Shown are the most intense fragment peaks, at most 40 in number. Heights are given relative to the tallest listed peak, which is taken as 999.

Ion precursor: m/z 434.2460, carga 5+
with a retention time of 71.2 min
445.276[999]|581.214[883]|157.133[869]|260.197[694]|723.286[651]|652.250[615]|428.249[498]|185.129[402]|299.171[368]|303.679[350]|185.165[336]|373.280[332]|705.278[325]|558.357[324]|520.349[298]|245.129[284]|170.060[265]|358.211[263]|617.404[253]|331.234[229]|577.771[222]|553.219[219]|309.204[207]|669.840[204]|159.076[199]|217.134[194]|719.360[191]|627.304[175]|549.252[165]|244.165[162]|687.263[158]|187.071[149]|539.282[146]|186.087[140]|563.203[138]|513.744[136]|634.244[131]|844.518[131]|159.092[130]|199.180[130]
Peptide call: ALVITHGHEDHIGGIPFLLK
Posterior probability: 90%
Other possibilities: n/a
Share of listed intensity explained: 29%
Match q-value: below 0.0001
Protein's organism: Streptococcus mutans
Neutral mass: 2166.194 Da
Ion assignments: {"a2": 157.133, "y2": 260.197, "b2": 185.129, "y3": 373.280, "y4": 520.349, "IPF internal": 358.211, "y5": 617.404, "y5(2+)": 309.204, "b14(2+)": 719.360, "y8": 844.518}

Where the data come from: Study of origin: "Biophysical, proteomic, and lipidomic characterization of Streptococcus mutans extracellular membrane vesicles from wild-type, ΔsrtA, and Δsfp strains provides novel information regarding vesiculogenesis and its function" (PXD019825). Sample organism: Streptococcus mutans serotype C. Recorded for this sample: material: cytoplasmic membrane; medium: Terleckyj defined medium; genotype: wild type. Cleavage enzyme: trypsin. The instrument used was Q Exactive HF.